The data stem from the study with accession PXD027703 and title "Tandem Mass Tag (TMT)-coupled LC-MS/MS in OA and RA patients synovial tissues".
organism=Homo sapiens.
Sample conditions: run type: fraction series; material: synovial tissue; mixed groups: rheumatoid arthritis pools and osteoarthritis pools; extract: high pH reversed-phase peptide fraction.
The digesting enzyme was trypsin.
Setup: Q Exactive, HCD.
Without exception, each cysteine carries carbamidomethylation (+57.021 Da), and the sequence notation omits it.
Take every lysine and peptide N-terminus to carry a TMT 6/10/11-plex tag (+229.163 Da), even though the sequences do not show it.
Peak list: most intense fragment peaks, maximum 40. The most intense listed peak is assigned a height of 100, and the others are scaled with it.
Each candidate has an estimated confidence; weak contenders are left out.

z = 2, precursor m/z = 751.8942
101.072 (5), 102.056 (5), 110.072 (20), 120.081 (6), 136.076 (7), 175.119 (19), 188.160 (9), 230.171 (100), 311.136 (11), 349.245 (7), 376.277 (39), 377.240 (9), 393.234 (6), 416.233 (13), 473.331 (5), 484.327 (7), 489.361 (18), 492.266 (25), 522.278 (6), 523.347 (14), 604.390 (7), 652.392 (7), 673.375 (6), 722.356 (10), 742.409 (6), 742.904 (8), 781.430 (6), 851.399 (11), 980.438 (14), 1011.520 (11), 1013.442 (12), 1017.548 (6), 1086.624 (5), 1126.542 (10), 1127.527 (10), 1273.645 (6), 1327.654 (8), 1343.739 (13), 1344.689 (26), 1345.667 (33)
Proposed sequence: FDTEEEFK (confidence 99%)
Mods: only the fixed ones
Molecular formula: C63[13C]8H105N11[15N]2O22
Calculated monoisotopic mass: 1501.7706 Da
Backbone bonds with an ion: 6 of 7
Taxon: Homo sapiens
Observed mass: 1501.774 Da
Order not fixed by the main ion series: T3-E4
Fragment annotation:
101.072 5 ?
102.056 5 E immonium
110.072 20 ?
120.081 6 F immonium
136.076 7 ?
175.119 19 ?
188.160 9 ?
230.171 100 cleaved tag
311.136 11 ?
349.245 7 a1
376.277 39 y1
377.240 9 b1
393.234 6 ?
416.233 13 ?
473.331 5 ?
484.327 7 ?
489.361 18 ?
492.266 25 b2
522.278 6 ?
523.347 14 y2
604.390 7 ?
652.392 7 y3
673.375 6 ?
722.356 10 b4
742.409 6 ?
742.904 8 ?
781.430 6 y4
851.399 11 b5
980.438 14 b6
1011.520 11 y6
1013.442 12 ?
1017.548 6 ?
1086.624 5 ?
1126.542 10 y7
1127.527 10 b7
1273.645 6 ?
1327.654 8 ?
1343.739 13 ?
1344.689 26 ?
1345.667 33 ?